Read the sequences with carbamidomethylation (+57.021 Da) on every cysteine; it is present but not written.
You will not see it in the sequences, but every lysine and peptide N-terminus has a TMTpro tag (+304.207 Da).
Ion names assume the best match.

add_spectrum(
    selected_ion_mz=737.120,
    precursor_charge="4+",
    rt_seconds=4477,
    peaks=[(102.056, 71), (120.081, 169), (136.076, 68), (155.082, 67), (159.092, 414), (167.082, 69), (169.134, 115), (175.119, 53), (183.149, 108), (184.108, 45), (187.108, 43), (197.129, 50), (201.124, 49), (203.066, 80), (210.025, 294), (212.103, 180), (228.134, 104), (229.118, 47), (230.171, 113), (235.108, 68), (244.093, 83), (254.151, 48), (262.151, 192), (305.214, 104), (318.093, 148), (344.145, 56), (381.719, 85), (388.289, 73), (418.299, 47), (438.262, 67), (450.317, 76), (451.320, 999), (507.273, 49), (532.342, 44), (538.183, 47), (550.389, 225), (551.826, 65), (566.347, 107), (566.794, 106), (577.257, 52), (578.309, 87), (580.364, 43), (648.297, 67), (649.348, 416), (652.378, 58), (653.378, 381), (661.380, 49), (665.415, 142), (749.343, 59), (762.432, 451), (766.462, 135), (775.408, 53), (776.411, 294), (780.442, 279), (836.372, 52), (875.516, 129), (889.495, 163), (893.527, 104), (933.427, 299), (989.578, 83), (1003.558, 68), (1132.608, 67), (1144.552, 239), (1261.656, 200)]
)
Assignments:
762.432,b_5
649.348,b_4
933.427,y_9
262.151,y_2
875.516,b_6
305.214,cleaved tag
578.309,b_3
102.056,imm. E
648.297,y_6
749.343,y_7
175.119,y_1
836.372,y_8
577.257,y_5
507.273,b_2
Candidates, best first: {"SDAALLNLEEGSSPIPNPSTAAEDSR": "confident, 99%"}
PTMs: only the fixed ones
Share of listed intensity explained: 24%
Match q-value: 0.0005
Observed mass: 2944.451 Da

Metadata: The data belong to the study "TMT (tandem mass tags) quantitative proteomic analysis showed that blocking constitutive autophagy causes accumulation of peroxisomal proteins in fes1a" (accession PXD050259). This one is from Arabidopsis thaliana. Sample conditions: material: seedlings; medium: MS solid medium. The protein sample was treated with trypsin for digestion. Run on Q Exactive HF, fragmented with HCD.